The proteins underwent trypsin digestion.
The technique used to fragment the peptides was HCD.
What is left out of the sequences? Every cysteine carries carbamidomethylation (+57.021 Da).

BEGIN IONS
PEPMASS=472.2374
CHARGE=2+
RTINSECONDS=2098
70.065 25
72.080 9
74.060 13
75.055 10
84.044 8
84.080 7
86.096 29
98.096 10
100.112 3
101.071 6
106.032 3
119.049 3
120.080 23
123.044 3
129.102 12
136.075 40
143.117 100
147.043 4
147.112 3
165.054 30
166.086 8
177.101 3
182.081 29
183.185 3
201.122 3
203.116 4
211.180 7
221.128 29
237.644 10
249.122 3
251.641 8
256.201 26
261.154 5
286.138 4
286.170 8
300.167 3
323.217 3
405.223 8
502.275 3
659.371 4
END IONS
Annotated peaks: 182.081 is y(1), 249.122 is b(2), 405.223 is b(3), 502.275 is b(4), 251.641 is b(4)^2+, 300.167 is b(5)^2+, 74.060 is a(1), 221.128 is a(2), 70.065 is P immonium, 120.080 is F immonium, 136.075 is Y immonium
Peptide call: TFRPPYY
How sure: 65%
Neutral mass: 942.460 Da